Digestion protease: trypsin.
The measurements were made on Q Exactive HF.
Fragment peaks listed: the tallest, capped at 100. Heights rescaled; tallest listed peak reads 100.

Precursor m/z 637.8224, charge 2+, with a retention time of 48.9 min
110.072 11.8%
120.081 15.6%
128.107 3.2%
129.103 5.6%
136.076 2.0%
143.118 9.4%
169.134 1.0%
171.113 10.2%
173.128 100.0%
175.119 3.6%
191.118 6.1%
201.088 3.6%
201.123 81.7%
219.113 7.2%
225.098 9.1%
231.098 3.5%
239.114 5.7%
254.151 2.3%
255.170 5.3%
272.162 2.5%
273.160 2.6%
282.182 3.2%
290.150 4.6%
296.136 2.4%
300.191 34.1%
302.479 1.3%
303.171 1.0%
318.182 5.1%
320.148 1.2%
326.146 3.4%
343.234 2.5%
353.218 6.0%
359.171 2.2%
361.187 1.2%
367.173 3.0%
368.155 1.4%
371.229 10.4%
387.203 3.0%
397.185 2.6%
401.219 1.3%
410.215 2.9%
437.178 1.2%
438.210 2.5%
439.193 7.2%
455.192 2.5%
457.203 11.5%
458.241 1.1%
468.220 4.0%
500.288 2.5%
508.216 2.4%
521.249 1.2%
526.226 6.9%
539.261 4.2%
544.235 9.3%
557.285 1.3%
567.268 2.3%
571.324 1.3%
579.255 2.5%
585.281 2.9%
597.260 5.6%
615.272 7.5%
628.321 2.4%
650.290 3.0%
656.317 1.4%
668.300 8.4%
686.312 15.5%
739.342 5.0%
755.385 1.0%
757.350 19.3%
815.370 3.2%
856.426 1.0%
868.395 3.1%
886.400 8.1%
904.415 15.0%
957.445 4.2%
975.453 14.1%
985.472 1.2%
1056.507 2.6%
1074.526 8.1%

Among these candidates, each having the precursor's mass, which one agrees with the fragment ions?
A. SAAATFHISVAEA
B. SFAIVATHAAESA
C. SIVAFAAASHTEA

Answer: C

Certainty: 99%
Fragment matches:
* 320.148 = y3
* 457.203 = y4
* 544.235 = y5
* 615.272 = y6
* 686.312 = y7
* 757.350 = y8
* 904.415 = y9
* 975.453 = y10
* 1074.526 = y11
* 201.123 = b2
* 300.191 = b3
* 371.229 = b4
* 201.088 = y2-18
* 439.193 = y4-18
* 526.226 = y5-18
* 597.260 = y6-18
* 668.300 = y7-18
* 739.342 = y8-18
* 886.400 = y9-18
* 957.445 = y10-18
* 1056.507 = y11-18
* 282.182 = b3-18
* 353.218 = b4-18
* 500.288 = b5-18
* 571.324 = b6-18
* 173.128 = a2
* 343.234 = a4
* 143.118 = internal VA-28
* 171.113 = internal VA
* 191.118 = internal AF-28
* 219.113 = internal AF
* 225.098 = internal SH
* 231.098 = internal TE
* 239.114 = internal HT
* 290.150 = internal AFA
* 296.136 = internal ASH
* 318.182 = internal VAF
* 326.146 = internal SHT
* 361.187 = internal AFAA
* 367.173 = internal AASH
* 368.155 = internal HTE
* 397.185 = internal ASHT
* 110.072 = immonium H
* 120.081 = immonium F